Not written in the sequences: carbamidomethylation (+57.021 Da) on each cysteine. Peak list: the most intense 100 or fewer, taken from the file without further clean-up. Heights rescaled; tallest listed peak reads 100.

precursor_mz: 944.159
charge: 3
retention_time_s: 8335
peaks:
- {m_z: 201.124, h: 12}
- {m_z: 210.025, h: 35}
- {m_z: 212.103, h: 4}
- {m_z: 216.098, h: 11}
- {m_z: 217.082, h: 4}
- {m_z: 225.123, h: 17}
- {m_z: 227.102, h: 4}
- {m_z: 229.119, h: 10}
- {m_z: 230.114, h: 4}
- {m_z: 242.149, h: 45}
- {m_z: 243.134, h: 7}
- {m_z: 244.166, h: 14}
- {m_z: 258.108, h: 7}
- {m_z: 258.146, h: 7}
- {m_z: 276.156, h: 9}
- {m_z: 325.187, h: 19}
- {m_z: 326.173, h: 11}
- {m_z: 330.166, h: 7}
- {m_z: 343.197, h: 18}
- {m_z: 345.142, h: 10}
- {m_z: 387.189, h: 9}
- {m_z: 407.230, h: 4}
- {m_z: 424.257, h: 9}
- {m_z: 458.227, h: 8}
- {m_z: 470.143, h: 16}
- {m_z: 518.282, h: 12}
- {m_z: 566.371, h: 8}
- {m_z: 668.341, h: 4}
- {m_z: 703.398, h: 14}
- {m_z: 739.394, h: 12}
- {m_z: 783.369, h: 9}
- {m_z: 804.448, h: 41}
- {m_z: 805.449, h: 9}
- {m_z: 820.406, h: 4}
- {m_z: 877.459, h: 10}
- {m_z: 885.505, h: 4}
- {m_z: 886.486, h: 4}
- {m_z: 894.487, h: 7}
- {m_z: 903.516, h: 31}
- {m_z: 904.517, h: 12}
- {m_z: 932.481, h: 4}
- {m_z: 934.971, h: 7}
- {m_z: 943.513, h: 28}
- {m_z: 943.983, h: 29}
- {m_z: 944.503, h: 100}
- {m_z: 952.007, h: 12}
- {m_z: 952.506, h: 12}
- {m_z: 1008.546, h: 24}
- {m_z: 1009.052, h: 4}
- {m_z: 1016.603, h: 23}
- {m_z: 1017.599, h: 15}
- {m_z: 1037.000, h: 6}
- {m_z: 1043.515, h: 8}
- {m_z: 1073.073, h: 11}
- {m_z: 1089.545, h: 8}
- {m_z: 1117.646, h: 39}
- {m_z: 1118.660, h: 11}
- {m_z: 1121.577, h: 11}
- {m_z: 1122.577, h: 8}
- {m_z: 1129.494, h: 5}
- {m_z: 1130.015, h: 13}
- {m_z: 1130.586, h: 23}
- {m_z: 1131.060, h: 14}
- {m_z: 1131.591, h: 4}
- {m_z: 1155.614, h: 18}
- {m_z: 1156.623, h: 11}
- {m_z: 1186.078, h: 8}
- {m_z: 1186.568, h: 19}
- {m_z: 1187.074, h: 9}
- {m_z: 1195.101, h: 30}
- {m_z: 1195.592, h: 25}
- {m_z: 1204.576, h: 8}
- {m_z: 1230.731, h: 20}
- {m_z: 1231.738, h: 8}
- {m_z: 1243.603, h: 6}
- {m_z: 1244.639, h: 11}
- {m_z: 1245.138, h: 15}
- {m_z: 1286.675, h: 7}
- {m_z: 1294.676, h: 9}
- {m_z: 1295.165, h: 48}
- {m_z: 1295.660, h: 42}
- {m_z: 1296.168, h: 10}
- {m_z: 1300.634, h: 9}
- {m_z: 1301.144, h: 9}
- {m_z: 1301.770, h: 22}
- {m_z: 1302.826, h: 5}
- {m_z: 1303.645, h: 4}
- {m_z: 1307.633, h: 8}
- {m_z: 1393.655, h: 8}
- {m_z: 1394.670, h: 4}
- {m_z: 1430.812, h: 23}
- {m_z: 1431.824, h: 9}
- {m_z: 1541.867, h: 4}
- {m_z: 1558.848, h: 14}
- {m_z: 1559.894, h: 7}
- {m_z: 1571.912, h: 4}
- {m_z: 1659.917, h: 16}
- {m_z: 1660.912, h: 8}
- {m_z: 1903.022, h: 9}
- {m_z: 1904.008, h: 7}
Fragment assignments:
y2 +EK	276.16
y4 +LE	518.28
y6 +GK	703.40
y7 +T	804.45
y8 +V	903.52
y9 +L	1016.60
y10 +T	1117.65
y11 +L	1230.73
y12 +A	1301.77
y13 +E	1430.81
y14 +Q	1558.85
y15 +T	1659.92
y16++ +Q	894.49
y17 +D	1903.02
y17++	952.01
y18++ +L	1008.55
y19++ +E	1073.07
y20++ +N[Deamidated]	1130.59
y21++ +E	1195.10
y22++ +V	1244.64
y23++ +T	1295.17
b2 +IQ	242.15
b3 +T	343.20
y2-H2O	258.15
y3-H2O	387.19
y8-H2O	885.51
y8-NH3	886.49
y14-NH3	1541.87
y20-H2O++	1121.58
b2-NH3	225.12
b3-H2O	325.19
b3-NH3	326.17
b4-H2O	424.26
internal TV	201.12
internal QT-H2O	212.10
internal VE	229.12
internal QT	230.11
internal EL	243.13
internal QE	258.11
internal TVE	330.17
internal DQT	345.14
internal QTVE	458.23
y7 13C	805.45
y8 13C	904.52
y17++ 13C	952.51
y18++ 13C	1009.05
y9 13C	1017.60
y21++ 13C	1195.59
y11 13C	1231.74
y22++ 13C	1245.14
y23++ 13C	1295.66
y23++ 13C2	1296.17
y13 13C	1431.82
y15 13C	1660.91
Top candidate: IQTVEN[Deamidated]ELDQTQEALTLVTGKLEEK (0.99)
Intensity explained: 60% | Measured neutral mass: 2829.455 Da | Order taken from the database: I1-Q2, G20-K21, L22-E23, E24-K25

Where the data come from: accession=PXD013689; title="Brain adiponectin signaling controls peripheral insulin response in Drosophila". The sample analysed here came from Drosophila melanogaster. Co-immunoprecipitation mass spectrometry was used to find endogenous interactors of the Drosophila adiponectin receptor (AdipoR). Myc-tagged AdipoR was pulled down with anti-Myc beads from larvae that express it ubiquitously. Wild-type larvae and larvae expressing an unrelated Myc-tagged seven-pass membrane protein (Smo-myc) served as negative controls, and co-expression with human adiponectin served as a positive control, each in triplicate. The sample: material: whole larvae lysate; extract: anti-Myc immunoprecipitation. The digesting enzyme was trypsin. Data acquired on Q Exactive.